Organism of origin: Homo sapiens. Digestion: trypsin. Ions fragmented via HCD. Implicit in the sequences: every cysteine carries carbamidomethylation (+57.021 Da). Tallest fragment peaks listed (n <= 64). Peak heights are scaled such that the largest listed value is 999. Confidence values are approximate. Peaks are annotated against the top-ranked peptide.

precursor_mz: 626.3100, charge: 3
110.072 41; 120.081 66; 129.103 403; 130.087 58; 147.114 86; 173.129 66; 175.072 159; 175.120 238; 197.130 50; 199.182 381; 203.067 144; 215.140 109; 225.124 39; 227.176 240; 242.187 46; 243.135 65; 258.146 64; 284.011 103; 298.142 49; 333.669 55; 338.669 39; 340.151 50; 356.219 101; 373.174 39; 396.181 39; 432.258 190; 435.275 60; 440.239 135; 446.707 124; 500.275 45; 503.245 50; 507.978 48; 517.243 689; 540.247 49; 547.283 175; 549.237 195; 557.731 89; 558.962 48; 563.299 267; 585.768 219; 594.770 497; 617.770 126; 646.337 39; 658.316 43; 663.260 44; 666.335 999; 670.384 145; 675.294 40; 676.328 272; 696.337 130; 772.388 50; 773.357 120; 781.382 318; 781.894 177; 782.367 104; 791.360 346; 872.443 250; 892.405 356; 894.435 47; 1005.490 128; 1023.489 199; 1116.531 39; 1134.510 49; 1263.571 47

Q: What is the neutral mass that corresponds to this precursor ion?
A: 1875.908 Da = 3 × (m/z − 1.00728).

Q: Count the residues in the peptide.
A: Residues: 16.

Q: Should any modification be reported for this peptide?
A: No reportable modification.

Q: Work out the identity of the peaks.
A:
m/z 129.103: y1-H2O
m/z 892.405: y7
m/z 791.360: y6
m/z 781.382: y13(2+)
m/z 676.328: y5
m/z 872.443: b8
m/z 432.258: y3
m/z 547.283: y4
m/z 175.072: a2
m/z 203.067: b2
m/z 696.337: y11(2+)
m/z 1005.490: y8
m/z 446.707: y7(2+)
m/z 773.357: y6-H2O
m/z 147.114: y1
m/z 258.146: y2-H2O
m/z 130.087: y1-NH3
m/z 503.245: y8(2+)
m/z 772.388: y13-H2O(2+)
m/z 298.142: b3-H2O
m/z 1134.510: y9
m/z 558.962: y14(3+)
m/z 1263.571: y10
m/z 500.275: internal LKEE
m/z 658.316: y5-H2O
m/z 373.174: b4
m/z 396.181: y6(2+)
m/z 1116.531: y9-H2O
m/z 338.669: y5(2+)

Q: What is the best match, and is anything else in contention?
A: DSLGLKEELTDEDREK
Confidence: almost certain
Alternatives: -